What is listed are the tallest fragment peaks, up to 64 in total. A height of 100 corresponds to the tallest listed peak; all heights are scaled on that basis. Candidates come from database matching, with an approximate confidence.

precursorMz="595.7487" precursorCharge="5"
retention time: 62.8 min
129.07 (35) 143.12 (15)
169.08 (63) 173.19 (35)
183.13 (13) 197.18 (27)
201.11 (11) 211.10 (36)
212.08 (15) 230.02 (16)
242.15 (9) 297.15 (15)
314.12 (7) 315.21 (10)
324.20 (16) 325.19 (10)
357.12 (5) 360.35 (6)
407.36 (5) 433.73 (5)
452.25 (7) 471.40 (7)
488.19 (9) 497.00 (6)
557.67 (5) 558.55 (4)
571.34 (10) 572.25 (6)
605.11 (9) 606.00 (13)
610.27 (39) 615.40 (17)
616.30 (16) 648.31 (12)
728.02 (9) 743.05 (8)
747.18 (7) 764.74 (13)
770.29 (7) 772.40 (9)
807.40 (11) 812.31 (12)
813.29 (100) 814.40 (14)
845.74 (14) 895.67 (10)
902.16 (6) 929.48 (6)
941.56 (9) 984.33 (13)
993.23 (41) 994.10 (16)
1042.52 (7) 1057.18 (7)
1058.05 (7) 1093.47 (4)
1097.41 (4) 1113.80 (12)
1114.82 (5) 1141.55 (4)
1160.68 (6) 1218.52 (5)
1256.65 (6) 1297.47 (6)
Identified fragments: [(488.19, "y4"), (812.31, "y7"), (941.56, "y8"), (1042.52, "y9"), (1141.55, "y10"), (571.34, "y10++"), (1256.65, "y11"), (772.40, "y14++"), (993.23, "y18++"), (1057.18, "y19++"), (1113.80, "y20++"), (743.05, "y20+++"), (1218.52, "y22++"), (813.29, "y22+++"), (143.12, "b2"), (230.02, "b3"), (129.07, "y1-H2O"), (315.21, "a4"), (845.74, "y15++ or y23+++")]
Call: AASIPVPLIKPVVFTGKDVTEPVKGFHK
Confidence: 99%
PTMs: none
Elemental formula: C141H228N34O36
Calculated monoisotopic mass: 2973.7055 Da
Mass error: +0.5 ppm
Intensity explained: 37%
Backbone bonds with an ion: 13 of 27
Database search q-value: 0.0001

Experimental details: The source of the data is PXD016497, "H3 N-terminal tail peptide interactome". The sample was obtained from Xenopus laevis. For digestion, trypsin was used. Setup: Orbitrap Fusion, HCD. MS2 resolution: low (0.5 m/z tolerance).